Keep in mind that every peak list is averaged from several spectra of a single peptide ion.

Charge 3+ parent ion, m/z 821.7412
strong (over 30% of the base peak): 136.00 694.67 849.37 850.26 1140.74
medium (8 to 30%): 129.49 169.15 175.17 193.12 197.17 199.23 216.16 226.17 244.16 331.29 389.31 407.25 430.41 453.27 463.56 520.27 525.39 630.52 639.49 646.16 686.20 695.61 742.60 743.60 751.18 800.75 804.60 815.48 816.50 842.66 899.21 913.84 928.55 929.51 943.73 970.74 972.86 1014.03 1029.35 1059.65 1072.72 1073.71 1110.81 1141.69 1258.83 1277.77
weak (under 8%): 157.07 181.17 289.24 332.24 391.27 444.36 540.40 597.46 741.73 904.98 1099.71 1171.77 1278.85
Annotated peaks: 175.17 y1; 331.29 y3; 444.36 y4; 742.60 y7; 1140.74 y11; 1277.77 y12; 639.49 y12++; 899.21 y16++; 972.86 y17++; 1029.35 y18++; 1110.81 y19++; 244.16 b2; 407.25 b3; 520.27 b4; 157.07 y1-H2O; 540.40 y5-NH3; 630.52 y12-H2O++; 226.17 b2-H2O; 216.16 a2; 136.00 immonium Y; 1141.69 y11 isotope; 1278.85 y12 isotope
Matches:
  NEYLFWDAFHPTEAANILVGR | near certain
Modified residues: none
Molecular formula: C115H163N29O32
Backbone bonds with an ion: 10 of 20
Stretches of unproven order: N1-E2, W6-F9, P11-A14, A15-I17, V19-G20

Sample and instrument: Sample: Zea mays. Fragmentation | HCD. MS2 resolution: low (0.5 m/z tolerance).